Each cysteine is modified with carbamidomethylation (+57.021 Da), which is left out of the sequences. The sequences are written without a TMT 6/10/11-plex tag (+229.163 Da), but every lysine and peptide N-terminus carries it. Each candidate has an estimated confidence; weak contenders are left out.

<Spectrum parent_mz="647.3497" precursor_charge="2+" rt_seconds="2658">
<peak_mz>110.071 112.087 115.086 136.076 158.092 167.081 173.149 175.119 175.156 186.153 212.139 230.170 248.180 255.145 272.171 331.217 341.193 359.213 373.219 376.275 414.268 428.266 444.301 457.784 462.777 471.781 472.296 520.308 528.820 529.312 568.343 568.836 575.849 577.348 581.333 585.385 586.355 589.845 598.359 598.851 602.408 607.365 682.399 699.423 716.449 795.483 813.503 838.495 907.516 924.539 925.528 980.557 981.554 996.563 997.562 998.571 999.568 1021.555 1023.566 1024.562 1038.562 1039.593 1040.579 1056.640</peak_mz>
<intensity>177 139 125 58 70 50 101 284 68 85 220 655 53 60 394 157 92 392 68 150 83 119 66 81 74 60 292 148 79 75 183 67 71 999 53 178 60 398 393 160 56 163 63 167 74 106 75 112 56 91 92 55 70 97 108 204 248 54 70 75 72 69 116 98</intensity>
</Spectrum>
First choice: EILNRS(+79.97)PR
Certainty: 99%
Modified residues: phosphorylation on S6; Chemical formula: C49[13C]4H94N16[15N]O18P; Bond coverage: 7 of 7; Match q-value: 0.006; Protein's organism: Homo sapiens; Specificity: one end was not made by the enzyme
Marked peaks:
112.087,R-NH3 immonium
158.092,y1-NH3+
175.119,y1+
230.170,whole tag
255.145,y2-NH3+
272.171,y2+
331.217,a1+
341.193,y3-H3PO4+
359.213,b1+
428.266,b5++
444.301,a2+
462.777,b6-H3PO4++
472.296,b2+
585.385,b3+
598.359,precursor-H3PO4++
682.399,b4-NH3+
699.423,b4+
838.495,b5-NH3+
924.539,b6-H3PO4+

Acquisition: Organism: Homo sapiens. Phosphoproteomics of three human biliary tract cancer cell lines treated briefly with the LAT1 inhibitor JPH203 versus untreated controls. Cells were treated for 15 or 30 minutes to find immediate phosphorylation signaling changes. Sample details: material: biliary tract cancer cells; strain: KKU-100; time: 15 min; extract: Fe(III)-IMAC phosphopeptide enrichment. Protease for the digest: trypsin. Spectra from Q Exactive.